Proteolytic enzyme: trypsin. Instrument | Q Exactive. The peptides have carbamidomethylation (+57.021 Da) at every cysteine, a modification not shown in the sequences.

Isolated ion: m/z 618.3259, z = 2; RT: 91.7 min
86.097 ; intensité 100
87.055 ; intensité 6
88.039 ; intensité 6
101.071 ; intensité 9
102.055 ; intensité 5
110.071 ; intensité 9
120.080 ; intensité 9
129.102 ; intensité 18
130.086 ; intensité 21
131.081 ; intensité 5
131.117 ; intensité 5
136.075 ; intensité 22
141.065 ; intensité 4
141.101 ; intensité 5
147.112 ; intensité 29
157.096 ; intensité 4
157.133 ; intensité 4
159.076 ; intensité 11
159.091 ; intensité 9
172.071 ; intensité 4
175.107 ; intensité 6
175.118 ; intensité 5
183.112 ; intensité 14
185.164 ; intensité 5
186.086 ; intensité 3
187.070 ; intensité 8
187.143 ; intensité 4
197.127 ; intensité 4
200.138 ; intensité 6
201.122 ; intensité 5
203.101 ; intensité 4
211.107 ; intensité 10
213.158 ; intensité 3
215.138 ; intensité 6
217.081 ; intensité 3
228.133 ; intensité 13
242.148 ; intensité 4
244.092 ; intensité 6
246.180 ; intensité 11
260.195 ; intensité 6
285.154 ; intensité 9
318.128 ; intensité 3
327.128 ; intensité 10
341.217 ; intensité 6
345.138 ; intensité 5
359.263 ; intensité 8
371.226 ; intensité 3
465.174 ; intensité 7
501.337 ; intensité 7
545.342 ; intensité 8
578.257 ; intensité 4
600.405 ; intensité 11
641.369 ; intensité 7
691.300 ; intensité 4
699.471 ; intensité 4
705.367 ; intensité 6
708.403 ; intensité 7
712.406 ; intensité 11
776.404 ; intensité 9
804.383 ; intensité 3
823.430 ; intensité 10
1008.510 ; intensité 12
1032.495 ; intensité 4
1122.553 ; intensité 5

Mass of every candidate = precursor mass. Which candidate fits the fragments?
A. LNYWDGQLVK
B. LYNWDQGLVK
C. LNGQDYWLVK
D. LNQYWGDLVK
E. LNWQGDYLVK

LNGQDYWLVK, choice C. Matched b and y ions: 6 for A, 4 for B, 11 for C, 6 for D and 6 for E.

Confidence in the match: 0.99
Peak identities: 86.097: imm. L/I; 147.112: y1; 136.075: imm. Y; 130.086: y1-NH3; 129.102: y1-H2O; 228.133: b2; 1008.510: y8; 246.180: y2; 823.430: y6; 211.107: b2-NH3; 101.071: imm. Q; 285.154: b3; 159.091: imm. W; 359.263: y3; 545.342: y4; 708.403: y5; 465.174: int. DYW; 88.039: imm. D; 87.055: imm. N; 244.092: int. QD; 200.138: a2; 1122.553: y9; 185.164: int. LV-CO; 578.257: int. DYWL; 172.071: int. NG; 691.300: b6; 213.158: int. LV; 186.086: int. GQ